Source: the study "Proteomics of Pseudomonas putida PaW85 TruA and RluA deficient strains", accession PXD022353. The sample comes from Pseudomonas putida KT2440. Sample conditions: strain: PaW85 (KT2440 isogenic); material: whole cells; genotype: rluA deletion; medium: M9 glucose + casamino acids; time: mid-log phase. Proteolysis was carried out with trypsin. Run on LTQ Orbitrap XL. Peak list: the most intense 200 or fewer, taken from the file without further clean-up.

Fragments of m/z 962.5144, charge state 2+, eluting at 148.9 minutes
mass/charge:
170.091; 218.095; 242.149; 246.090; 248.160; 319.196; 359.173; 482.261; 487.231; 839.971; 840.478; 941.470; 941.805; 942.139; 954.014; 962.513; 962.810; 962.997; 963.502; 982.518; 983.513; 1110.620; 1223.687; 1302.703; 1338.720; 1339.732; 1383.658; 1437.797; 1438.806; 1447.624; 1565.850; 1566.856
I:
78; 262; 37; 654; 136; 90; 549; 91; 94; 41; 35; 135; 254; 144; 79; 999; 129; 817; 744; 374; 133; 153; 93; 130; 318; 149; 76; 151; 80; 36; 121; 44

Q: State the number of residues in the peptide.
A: The peptide has 17 residues.

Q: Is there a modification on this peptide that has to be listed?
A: No, none to report.

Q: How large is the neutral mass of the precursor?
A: With 1.00728 as the proton mass, (m/z − 1.00728) × 2 = 1923.014 Da.

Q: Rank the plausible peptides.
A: NMIQVDLKGTTLQYATK, very strong

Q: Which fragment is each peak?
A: 962.513: precursor²⁺, 246.090: b2, 359.173: b3, 982.518: y9, 1338.720: y12, 218.095: a2, 1110.620: y10, 1437.797: y13, 1339.732: y12 M+1, 248.160: y2, 983.513: y9 M+1, 1565.850: y14, 487.231: b4, 1223.687: y11, 482.261: y4, 319.196: y3, 1438.806: y13 M+1, 1566.856: y14 M+1, 839.971: y15²⁺, 242.149: int. IQ, 840.478: y15²⁺ M+1

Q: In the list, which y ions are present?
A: y2, y3, y4, y9, y10, y11, y12, y13, y14 and y15.

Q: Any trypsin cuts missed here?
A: The count is 1, after K8.

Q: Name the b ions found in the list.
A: b2, b3 and b4.

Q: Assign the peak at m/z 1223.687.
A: Peak at m/z 1223.687, assigned y11: the last 11 residues (LKGTTLQYATK), charge 1+.